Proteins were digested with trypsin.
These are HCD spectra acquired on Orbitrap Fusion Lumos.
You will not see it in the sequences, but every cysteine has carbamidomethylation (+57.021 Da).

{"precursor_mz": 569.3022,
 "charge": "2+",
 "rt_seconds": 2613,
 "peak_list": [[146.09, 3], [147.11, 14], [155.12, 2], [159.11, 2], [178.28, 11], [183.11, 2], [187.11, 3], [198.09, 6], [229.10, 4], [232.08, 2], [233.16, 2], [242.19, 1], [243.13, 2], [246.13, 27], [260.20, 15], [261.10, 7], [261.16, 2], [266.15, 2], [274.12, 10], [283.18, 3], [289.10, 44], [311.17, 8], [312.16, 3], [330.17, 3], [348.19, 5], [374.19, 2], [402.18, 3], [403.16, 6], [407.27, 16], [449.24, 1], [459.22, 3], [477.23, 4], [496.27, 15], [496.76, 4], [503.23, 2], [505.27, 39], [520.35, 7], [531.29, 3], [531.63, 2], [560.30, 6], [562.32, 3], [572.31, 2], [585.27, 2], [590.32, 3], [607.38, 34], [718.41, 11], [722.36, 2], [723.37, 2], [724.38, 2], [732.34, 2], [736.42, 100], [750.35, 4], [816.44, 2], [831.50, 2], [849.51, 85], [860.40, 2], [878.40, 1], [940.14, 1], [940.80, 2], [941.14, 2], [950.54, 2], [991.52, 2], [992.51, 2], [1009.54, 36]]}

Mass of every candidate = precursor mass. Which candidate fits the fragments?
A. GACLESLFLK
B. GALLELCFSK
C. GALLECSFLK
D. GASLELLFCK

A
Matched fragment ions of the b and y series: 12 for A, 3 for B, 6 for C and 3 for D.

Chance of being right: 0.99
What each peak is:
147.11	y1
232.08	internal-AC
233.16	internal-LF-CO
242.19	y2-H2O
243.13	internal-LE
246.13	internal-CL-CO
260.20	y2
261.10	a3
261.16	internal-LF
274.12	internal-CL
289.10	b3
312.16	internal-LES-H2O
330.17	internal-LES
348.19	internal-SLF
374.19	a4
402.18	b4
403.16	internal-CLE
407.27	y3
477.23	internal-ESLF
496.27	y8-H2O²⁺
496.76	y8-NH3²⁺
505.27	y8²⁺
520.35	y4
560.30	parent-H2O²⁺
607.38	y5
718.41	y6-H2O
736.42	y6
831.50	y7-H2O
849.51	y7
860.40	b8-H2O
878.40	b8
992.51	y8-NH3
1009.54	y8